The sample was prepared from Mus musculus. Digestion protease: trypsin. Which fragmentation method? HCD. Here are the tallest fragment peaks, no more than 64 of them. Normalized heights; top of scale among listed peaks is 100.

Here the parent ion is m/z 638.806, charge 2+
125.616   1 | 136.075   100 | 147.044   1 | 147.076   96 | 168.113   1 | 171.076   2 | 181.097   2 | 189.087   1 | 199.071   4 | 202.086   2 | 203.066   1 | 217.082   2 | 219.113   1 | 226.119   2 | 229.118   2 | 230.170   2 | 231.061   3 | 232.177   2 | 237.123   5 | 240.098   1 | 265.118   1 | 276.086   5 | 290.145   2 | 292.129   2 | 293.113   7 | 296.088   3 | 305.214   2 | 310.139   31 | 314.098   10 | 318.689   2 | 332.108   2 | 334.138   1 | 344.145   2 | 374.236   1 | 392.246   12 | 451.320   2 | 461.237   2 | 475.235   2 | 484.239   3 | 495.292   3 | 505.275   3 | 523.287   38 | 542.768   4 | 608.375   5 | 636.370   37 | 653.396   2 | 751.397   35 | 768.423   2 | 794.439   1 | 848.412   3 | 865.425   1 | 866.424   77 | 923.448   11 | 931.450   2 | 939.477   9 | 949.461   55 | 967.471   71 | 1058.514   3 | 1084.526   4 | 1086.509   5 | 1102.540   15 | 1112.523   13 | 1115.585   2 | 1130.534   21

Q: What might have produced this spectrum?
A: (tmtpro)-SMIDDTYQ (confidence 99%)

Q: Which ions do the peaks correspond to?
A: Y immonium (136.075); y1 (147.076); internal DT-CO (189.087); internal DT-H2O (199.071); internal DD-CO (203.066); internal DT (217.082); internal ID (229.118); internal DD (231.061); internal TY-CO (237.123); internal TY (265.118); y2-H2O (292.129); y2-NH3 (293.113); intact tag (305.214); y2 (310.139); internal DDT-H2O (314.098); internal DDT (332.108); internal IDD (344.145); b1 (392.246); a2 (495.292); b2-H2O (505.275); b2 (523.287); a3 (608.375); b3 (636.370); b4 (751.397); b5-H2O (848.412); b5 (866.424); a6 (939.477); b6-H2O (949.461); b6 (967.471); a7 (1102.540); b7-H2O (1112.523); b7 (1130.534)